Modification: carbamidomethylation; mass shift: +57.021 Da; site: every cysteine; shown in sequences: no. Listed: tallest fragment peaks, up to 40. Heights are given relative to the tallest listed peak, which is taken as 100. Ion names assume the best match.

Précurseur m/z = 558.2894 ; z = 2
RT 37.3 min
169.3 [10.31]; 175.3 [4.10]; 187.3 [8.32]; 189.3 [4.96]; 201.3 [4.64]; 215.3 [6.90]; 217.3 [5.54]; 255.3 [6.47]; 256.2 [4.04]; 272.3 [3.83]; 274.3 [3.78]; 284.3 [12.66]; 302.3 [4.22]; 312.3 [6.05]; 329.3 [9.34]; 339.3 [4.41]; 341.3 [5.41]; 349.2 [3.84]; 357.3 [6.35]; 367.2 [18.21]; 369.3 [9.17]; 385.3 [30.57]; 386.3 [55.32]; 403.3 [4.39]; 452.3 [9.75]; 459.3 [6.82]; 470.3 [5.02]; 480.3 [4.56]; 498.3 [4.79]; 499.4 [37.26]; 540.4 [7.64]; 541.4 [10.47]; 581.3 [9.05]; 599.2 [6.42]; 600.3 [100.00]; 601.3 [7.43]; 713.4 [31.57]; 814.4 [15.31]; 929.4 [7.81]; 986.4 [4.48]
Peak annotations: 175.3 y1, 272.3 y2, 329.3 y3, 386.3 y4, 499.4 y5, 600.3 y6, 713.4 y7, 357.3 y7^2+, 814.4 y8, 929.4 y9, 986.4 y10, 187.3 b2, 302.3 b3, 403.3 b4, 255.3 y2-NH3, 369.3 y4-NH3, 169.3 b2-H2O, 284.3 b3-H2O, 385.3 b4-H2O, 498.3 b5-H2O, 599.2 b6-H2O, 274.3 a3, 601.3 y6 M+1
Top hit: EGDTLTIGGPR
Confidence: 0.99
Molecular formula: C46H78N14O18 | Calculated monoisotopic mass: 1114.5619 Da | Intensity explained: 77% | Backbone bonds with an ion: 10 of 10 | Order not fixed by the main ion series: none

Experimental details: The specimen is from Salmonella phage SPN3US. The sample: material: cells; medium: M9CA medium with glucose. The digestion used trypsin. Mass spectrometer used: Orbitrap Fusion Lumos. MS2 resolution: low (0.5 m/z tolerance).